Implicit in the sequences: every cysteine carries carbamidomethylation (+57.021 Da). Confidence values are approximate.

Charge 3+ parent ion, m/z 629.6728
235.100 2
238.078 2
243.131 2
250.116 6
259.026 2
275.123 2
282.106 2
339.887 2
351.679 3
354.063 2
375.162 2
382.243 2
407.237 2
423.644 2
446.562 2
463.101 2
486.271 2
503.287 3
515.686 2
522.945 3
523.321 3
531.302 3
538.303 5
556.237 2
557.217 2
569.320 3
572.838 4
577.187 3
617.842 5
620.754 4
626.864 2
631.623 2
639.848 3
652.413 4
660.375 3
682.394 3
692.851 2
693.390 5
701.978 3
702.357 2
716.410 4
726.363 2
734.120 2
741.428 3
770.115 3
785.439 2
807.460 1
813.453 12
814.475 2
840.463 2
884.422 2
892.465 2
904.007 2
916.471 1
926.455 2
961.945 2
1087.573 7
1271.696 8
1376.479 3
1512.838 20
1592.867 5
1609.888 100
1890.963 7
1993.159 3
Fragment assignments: 250.116 [a(2)] | 275.123 [internal-HH] | 375.162 [b(3)] | 407.237 [y(7)++] | 486.271 [y(4)-NH3] | 503.287 [y(4)] | 523.321 [internal-PGAIAI] | 692.851 [b(13)++] | 716.410 [y(6)] | 813.453 [y(7)] | 1087.573 [y(9)] | 1271.696 [y(11)] | 1512.838 [y(14)] | 1592.867 [y(15)-NH3] | 1609.888 [y(15)]
Proposed peptide: NYPGAIAIHHPNVAEKR
Probability correct: 0.80
Neutral mass: 1885.997 Da

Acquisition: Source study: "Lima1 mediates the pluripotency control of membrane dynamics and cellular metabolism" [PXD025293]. The sample was obtained from Mus musculus. Experimental condition: treatment: proximity-dependent biotinylation of Lima1 interactors; extract: anti-biotin antibody enrichment of biotinylated peptides. Digest: trypsin. Mass spectrometer used: timsTOF Pro. The software merged each recognised isotope cluster into one peak at charge 1.